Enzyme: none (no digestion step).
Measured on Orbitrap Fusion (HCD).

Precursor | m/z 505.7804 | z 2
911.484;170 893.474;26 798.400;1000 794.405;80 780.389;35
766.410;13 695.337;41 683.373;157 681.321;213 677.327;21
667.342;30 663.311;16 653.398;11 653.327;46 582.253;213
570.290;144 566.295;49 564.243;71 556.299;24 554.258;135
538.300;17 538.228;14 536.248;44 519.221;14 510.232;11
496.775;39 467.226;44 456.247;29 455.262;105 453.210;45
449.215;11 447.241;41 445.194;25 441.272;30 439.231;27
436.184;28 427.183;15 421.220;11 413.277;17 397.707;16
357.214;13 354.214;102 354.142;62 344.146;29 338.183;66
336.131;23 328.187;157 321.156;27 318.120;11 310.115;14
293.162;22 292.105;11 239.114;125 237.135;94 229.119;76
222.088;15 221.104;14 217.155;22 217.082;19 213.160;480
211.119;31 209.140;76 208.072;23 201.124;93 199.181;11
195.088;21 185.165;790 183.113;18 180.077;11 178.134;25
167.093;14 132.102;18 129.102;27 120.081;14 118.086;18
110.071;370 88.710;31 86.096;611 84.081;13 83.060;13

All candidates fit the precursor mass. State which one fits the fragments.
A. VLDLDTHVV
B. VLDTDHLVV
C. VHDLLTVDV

Answer: A
Tally of matched b and y ions: 17 for A, 13 for B and 6 for C.

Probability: 0.99
Matched peaks:
m/z 86.096: imm L/I
m/z 110.071: imm H
m/z 118.086: y1
m/z 185.165: a2
m/z 201.124: int. LD-CO
m/z 209.140: int. HV-CO
m/z 211.119: int. TH-CO
m/z 213.160: b2
m/z 217.082: int. DT
m/z 217.155: y2
m/z 221.104: int. TH-H2O
m/z 229.119: int. LD
m/z 237.135: int. HV
m/z 239.114: int. TH
m/z 328.187: b3
m/z 336.131: int. DTH-H2O
m/z 338.183: int. THV
m/z 344.146: int. DLD
m/z 354.142: int. DTH
m/z 354.214: y3
m/z 397.707: b7(2+)
m/z 413.277: a4
m/z 441.272: b4
m/z 445.194: int. DLDT
m/z 447.241: b8(2+)
m/z 453.210: int. DTHV
m/z 455.262: y4
m/z 456.247: y8(2+)
m/z 467.226: int. LDTH
m/z 496.775: parent-H2O(2+)
m/z 556.299: b5
m/z 570.290: y5
m/z 683.373: y6
m/z 766.410: a7
m/z 780.389: y7-H2O
m/z 794.405: b7
m/z 798.400: y7
m/z 893.474: b8
m/z 911.484: y8